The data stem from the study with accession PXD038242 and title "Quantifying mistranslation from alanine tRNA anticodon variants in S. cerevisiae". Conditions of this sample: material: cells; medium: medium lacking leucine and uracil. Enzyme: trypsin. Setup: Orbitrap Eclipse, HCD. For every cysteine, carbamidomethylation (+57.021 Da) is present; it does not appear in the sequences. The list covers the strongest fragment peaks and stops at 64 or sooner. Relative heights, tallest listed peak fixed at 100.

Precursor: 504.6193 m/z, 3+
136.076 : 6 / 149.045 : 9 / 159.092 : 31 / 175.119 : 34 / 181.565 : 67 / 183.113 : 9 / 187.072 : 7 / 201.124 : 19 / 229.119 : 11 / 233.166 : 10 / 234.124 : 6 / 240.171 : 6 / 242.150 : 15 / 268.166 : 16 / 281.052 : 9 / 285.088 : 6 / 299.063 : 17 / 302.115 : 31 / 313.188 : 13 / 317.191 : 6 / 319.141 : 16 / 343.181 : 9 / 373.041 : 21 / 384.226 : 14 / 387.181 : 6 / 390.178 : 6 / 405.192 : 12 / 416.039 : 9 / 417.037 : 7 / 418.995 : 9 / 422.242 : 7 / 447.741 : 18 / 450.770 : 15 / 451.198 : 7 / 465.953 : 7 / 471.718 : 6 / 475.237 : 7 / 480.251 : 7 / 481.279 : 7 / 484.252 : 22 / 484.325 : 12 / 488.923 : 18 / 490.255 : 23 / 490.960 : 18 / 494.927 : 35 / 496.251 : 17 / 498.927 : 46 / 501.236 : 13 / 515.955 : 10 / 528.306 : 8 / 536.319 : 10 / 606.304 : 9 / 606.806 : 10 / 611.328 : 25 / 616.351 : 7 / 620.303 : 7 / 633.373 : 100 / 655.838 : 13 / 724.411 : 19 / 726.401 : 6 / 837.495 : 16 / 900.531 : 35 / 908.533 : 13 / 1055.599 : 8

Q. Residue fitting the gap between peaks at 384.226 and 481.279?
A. The spacing of 97.053 matches proline (P), whose residue mass is 97.053.

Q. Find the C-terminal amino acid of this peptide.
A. R (arginine).

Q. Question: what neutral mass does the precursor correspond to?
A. 1510.836 Da. Working: subtract the proton mass 1.00728 from the m/z, then multiply by 3.

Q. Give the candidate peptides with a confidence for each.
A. LQAAPMPK[Acetyl]PTLFR
Confidence in the match: confident

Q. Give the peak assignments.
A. {"175.119": "y1 +R", "536.319": "y4 +TLF", "633.373": "y5 +P", "317.191": "y5(2+)", "900.531": "y7 +PK[Acetyl]", "450.770": "y7(2+)", "242.150": "b2 +LQ", "313.188": "b3 +A", "384.226": "b4 +A", "481.279": "b5 +P", "616.351": "y5-NH3", "480.251": "b9-NH3(2+)"}

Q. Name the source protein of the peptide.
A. Mitochondrial dicarboxylate transporter (DIC1, Q06143), residues 41 to 53.

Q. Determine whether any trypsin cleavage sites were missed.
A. None.

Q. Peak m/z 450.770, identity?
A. That peak, m/z 450.770, is y7(2+): the last 7 residues (PKPTLFR), charge 2+.